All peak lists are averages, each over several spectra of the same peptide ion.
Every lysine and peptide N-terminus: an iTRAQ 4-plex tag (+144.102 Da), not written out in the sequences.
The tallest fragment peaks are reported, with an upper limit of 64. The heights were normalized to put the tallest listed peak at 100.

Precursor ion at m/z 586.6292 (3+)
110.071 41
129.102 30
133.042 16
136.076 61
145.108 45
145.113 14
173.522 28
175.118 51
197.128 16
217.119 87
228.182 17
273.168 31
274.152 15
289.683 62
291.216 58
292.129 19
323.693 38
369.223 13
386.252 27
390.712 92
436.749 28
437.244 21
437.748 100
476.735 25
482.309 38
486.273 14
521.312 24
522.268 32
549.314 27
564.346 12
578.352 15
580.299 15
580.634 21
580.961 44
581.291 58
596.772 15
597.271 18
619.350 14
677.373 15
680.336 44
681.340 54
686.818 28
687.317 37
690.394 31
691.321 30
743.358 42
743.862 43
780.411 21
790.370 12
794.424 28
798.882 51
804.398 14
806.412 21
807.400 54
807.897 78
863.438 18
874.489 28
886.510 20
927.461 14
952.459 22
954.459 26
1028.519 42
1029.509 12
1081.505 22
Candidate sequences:
1. QLYQEGDSDMKR (prob. 99%)
Explained intensity: 36% | Bond coverage: 9 of 11 | Stretches of unproven order: S8-D9, M10-K11
Fragment matches:
175.118  y1
578.352  y3
289.683  y3(2+)
780.411  y5
390.712  y5(2+)
952.459  y7
476.735  y7(2+)
1081.505  y8
686.818  y10(2+)
743.358  y11(2+)
273.168  b1
386.252  b2
549.314  b3
677.373  b4
806.412  b5
863.438  b6
596.772  y9-NH3(2+)
369.223  b2-NH3
136.076  Y immonium
145.108  whole tag
597.271  y9-NH3(2+) 13C
687.317  y10(2+) 13C
743.862  y11(2+) 13C

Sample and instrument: Source organism: Plasmodium falciparum. The method of fragmentation was HCD.